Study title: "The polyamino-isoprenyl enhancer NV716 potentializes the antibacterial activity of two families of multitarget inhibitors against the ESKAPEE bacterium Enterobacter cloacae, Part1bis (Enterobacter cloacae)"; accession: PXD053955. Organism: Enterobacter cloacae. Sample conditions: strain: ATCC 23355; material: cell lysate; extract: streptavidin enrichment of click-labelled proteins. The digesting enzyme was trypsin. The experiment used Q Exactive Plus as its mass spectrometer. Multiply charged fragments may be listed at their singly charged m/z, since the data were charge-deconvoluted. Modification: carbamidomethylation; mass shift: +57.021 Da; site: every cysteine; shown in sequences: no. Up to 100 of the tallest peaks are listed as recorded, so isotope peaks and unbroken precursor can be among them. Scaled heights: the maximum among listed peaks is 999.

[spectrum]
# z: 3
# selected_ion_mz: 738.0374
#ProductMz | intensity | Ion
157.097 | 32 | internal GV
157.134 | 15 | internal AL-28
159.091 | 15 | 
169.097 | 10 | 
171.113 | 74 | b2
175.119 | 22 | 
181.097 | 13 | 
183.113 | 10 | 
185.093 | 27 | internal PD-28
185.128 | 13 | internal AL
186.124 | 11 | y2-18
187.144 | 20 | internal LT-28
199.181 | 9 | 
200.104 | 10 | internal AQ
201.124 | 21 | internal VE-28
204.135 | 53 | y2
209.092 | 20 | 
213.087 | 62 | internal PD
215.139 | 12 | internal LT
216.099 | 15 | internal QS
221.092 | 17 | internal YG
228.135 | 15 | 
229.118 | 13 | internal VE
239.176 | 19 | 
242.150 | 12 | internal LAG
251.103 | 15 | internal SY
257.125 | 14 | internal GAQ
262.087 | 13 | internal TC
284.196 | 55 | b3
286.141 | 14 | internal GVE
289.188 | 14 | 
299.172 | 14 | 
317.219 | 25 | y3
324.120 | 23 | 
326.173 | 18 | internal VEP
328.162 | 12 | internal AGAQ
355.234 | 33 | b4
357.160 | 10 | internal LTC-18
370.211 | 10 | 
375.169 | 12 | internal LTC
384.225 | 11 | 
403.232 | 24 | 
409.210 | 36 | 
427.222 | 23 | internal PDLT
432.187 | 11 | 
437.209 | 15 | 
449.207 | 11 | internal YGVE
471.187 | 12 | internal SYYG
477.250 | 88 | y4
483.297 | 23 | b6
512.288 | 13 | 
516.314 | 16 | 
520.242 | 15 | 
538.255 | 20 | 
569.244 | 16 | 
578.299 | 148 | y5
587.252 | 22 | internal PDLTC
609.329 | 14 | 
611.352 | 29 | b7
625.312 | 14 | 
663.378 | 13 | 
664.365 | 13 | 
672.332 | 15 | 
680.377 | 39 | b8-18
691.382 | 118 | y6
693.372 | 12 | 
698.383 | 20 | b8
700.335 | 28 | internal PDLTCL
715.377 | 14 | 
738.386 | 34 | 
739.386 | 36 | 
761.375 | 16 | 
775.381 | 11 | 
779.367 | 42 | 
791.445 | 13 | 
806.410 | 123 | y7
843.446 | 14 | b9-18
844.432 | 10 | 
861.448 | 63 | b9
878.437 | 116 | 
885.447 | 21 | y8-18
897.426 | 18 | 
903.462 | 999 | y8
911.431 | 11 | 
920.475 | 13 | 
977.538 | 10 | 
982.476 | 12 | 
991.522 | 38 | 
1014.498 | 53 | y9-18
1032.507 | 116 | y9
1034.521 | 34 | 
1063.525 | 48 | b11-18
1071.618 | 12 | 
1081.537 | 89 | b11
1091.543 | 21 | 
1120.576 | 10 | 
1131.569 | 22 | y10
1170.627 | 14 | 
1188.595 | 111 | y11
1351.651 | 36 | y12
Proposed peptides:
#1 VALAGAQSYYGVEPDLTCLGK - 99%
PTMs: only the fixed ones
Theoretical neutral mass: 2211.0882 Da
Mass error: +1.0 ppm
Bonds covered: 17 of 20
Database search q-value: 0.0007
Protein match: Glutamate-1-semialdehyde 2,1-aminomutase (hemL, A0AAW6S8Y5)
Organism: Enterobacter cloacae
Residues the ladder does not order: V1-A2, G5-A6, G20-K21